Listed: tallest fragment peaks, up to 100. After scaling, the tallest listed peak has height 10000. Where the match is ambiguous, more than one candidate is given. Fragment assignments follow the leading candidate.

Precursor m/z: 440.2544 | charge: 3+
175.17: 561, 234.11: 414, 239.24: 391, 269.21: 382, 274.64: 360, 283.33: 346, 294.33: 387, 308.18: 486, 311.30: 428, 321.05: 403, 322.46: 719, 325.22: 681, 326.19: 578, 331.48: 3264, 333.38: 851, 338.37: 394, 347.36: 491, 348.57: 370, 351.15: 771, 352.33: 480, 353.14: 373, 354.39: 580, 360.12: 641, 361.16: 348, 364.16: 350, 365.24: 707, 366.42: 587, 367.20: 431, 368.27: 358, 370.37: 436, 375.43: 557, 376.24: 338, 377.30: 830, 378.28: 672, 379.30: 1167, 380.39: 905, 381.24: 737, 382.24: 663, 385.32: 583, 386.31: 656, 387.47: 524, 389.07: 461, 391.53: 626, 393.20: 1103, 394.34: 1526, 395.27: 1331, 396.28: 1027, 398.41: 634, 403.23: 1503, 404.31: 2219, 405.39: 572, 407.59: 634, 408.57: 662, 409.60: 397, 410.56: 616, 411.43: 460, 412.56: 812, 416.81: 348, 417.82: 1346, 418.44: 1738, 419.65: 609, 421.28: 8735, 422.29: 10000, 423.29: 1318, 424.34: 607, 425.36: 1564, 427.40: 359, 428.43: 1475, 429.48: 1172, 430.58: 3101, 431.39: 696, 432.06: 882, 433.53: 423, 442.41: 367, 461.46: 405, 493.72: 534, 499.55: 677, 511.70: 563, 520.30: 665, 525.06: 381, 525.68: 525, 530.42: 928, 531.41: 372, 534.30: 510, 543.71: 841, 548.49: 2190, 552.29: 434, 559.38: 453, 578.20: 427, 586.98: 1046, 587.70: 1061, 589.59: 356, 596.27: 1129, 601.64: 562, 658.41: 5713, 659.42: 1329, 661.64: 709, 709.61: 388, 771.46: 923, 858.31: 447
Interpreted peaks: {"b5": 658.41, "y6++": 331.48, "y5": 548.49, "b3-NH3": 425.36, "b5 isotope": 659.42, "b10++": 586.98, "b6": 771.46, "y3": 333.38, "b9++": 543.71, "b6-H2O++": 377.30, "y6": 661.64, "y4": 461.46, "b3": 442.41}
ID: (+57.02)-RIDTDLSKVSK
Posterior probability: 50%
Other candidates: RIDTD(+57.02)LSKVSK (20%); RID(+57.02)TDLSKVSK (5%)
The fragments leave the site open.
Observed mass: 1317.741 Da

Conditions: Biological source: Mus musculus. Sample details: run type: fraction series; material: bone marrow-derived macrophage conditioned medium; medium: serum-free medium; time: 24 hours culture; extract: SDS-PAGE gel slices, in-gel trypsin digest. Digestion: trypsin. MS used: LTQ Orbitrap. Low-resolution MS/MS; allow 0.5 m/z on fragment masses.